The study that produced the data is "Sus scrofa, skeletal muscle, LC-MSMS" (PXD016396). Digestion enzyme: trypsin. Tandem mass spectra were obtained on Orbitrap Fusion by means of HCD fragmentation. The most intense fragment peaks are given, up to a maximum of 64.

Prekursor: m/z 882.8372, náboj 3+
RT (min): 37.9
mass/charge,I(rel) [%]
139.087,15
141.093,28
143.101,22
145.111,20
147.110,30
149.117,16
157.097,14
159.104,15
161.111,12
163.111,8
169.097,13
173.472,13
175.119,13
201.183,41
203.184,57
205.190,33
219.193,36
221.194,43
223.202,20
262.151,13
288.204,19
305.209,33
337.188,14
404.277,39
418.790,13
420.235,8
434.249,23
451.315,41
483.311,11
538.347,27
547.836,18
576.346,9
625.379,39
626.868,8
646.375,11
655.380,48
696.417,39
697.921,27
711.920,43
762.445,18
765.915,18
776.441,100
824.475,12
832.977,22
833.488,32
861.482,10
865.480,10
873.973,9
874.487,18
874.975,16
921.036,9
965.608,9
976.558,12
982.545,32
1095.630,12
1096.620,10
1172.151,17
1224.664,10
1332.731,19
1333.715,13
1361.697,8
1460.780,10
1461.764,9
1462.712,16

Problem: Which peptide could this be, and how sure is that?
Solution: [iTRAQ8plex]-VK[iTRAQ8plex]EEGTGLELTGQASSK[iTRAQ8plex], probability 0.99

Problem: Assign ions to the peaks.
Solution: 305.21 is whole tag, 404.28 is b(1), 418.79 is b(2)²⁺, 451.32 is y(1), 483.31 is b(3)²⁺, 538.35 is y(2), 547.84 is b(4)²⁺, 576.35 is b(5)²⁺, 625.38 is y(3), 626.87 is b(6)²⁺, 646.38 is b(7)-H2O²⁺, 655.38 is b(7)²⁺, 696.42 is y(4), 711.92 is b(8)²⁺, 776.44 is b(9)²⁺, 824.48 is y(5), 832.98 is b(10)²⁺, 874.49 is b(11)-H2O²⁺, 965.61 is b(3), 982.55 is y(7), 1095.63 is y(8), 1224.66 is y(9)